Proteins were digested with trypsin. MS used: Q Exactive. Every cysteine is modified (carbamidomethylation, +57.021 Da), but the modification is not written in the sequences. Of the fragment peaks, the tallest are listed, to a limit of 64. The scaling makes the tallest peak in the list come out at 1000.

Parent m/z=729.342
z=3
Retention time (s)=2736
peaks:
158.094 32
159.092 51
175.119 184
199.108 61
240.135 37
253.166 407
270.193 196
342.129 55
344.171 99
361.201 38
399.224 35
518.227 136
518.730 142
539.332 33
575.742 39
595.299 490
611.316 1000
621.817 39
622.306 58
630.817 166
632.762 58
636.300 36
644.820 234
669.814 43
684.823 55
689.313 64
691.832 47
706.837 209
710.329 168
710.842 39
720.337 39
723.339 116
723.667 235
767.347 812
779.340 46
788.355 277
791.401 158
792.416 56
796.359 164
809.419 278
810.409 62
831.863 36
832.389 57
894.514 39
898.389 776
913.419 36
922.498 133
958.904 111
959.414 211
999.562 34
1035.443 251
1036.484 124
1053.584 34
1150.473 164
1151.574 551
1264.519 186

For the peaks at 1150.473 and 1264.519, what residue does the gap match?
Taking the difference yields 114.046, in agreement with asparagine (N), residue mass 114.043.

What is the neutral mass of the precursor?
It comes to 2185.004 Da, via (m/z − 1.00728) × 3.

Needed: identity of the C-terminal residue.
Residue: arginine (R).

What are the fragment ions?
175.119 (y1 +R) | 361.201 (y2 +W) | 595.299 (y4 +AY) | 710.329 (y5 +D) | 767.347 (y6 +G) | 898.389 (y7 +M) | 1035.443 (y8 +H) | 518.227 (y8++) | 1150.473 (y9 +D) | 575.742 (y9++) | 1264.519 (y10 +N) | 632.762 (y10++) | 689.313 (y11++ +I) | 788.355 (y13++ +PT) | 958.904 (y16++ +PED) | 270.193 (b2 +LR) | 611.316 (b5 +PED) | 809.419 (b7 +PT) | 922.498 (b8 +I) | 1151.574 (b10 +ND) | 644.820 (b11++ +H) | 796.359 (b14++ +MGD) | 913.419 (b16++ +AY) | 158.094 (y1-NH3) | 344.171 (y2-NH3) | 779.340 (y13-H2O++) | 253.166 (b2-NH3) | 240.135 (b4-NH3++) | 791.401 (b7-H2O) | 636.300 (b11-NH3++) | 723.339 (parent-H2O+++) | 723.667 (parent-NH3+++) | 199.108 (internal-PT) | 342.129 (internal-PED) | 159.092 (immonium W) | 518.730 (y8++ isotope)

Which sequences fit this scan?
#1 LRPEDPTINDHMGDAYWR (very high, 99%)

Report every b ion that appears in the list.
b2, b5, b7, b8, b10, b11, b14 and b16.

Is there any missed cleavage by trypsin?
None were missed.